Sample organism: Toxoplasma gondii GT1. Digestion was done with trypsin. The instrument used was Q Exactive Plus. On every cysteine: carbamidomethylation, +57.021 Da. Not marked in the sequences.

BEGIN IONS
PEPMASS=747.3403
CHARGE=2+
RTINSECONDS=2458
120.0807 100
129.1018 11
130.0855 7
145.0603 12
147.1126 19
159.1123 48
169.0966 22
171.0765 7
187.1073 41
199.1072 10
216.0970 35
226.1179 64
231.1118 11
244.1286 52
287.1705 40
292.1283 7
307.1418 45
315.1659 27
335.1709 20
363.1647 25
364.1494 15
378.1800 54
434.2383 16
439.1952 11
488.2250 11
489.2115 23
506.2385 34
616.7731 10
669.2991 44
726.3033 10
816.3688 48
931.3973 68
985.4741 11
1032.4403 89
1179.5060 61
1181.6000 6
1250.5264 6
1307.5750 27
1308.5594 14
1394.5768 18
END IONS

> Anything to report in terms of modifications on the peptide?
No reportable modification.

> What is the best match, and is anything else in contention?
VSGAFTDFYQACK [confident, 99%]

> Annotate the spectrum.
147.1126: y1
307.1418: y2
378.1800: y3
506.2385: y4
669.2991: y5
816.3688: y6
931.3973: y7
1032.4403: y8
1179.5060: y9
1307.5750: y11
187.1073: b2
244.1286: b3
315.1659: b4
129.1018: y1-18
130.0855: y1-17
488.2250: y4-18
489.2115: y4-17
616.7731: y10-18^2
169.0966: b2-18
226.1179: b3-18
159.1123: a2
287.1705: a4
145.0603: int. SG
216.0970: int. SGA
292.1283: int. YQ
363.1647: int. YQA
364.1494: int. FTD
439.1952: int. FYQ
120.0807: imm. F

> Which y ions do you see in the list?
y1, y2, y3, y4, y5, y6, y7, y8, y9 and y11.